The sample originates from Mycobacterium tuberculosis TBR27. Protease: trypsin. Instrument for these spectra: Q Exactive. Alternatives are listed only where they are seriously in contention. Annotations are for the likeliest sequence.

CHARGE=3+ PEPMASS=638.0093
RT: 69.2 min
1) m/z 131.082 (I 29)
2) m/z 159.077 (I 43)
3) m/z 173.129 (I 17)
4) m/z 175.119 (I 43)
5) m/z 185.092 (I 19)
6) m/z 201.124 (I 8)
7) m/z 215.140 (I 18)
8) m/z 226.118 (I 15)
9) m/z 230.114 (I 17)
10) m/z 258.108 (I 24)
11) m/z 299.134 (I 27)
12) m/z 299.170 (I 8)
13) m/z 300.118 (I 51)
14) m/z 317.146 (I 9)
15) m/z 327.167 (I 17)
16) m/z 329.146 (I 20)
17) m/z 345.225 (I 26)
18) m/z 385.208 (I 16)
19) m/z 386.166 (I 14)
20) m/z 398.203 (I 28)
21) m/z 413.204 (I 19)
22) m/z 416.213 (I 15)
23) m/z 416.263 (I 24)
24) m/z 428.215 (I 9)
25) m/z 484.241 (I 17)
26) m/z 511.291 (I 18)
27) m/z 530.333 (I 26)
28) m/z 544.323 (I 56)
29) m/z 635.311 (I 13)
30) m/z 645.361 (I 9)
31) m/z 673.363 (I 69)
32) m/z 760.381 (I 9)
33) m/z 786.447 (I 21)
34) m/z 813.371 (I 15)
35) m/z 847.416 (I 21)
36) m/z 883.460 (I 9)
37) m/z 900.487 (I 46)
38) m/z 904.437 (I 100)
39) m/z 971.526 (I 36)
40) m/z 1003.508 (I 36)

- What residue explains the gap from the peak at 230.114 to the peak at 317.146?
  A residue mass of 87.032, that of serine (S), matches the observed gap of 87.032.

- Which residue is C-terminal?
  R, arginine.

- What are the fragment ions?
  175.119,y1 +R
345.225,y3 +GL
416.263,y4 +A
544.323,y5 +Q
673.363,y6 +E
786.447,y7 +L
900.487,y8 +N
971.526,y9 +A
159.077,b2 +SA
230.114,b3 +A
317.146,b4 +S
416.213,b5 +V
883.460,y8-17
299.134,b4-18
398.203,b5-18
511.291,b6-18
131.082,a2
185.092,internal PS
299.170,internal LAN
300.118,internal PSD
386.166,internal EQAG
413.204,internal LPSD
484.241,internal PSDLA

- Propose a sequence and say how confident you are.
  SAASVLPSDLANLEQAGLR
Est. probability: 0.99
Could also be: none found
Probably co-isolated: ADAAVAAGADVVGSDDLIER (3+, m/z 638.98): b3 258.108, b4 329.146, b5 428.215, y4 530.333, y5 645.361, y6 760.381, b10 813.371, y7 847.416, y8 904.437, y9 1003.508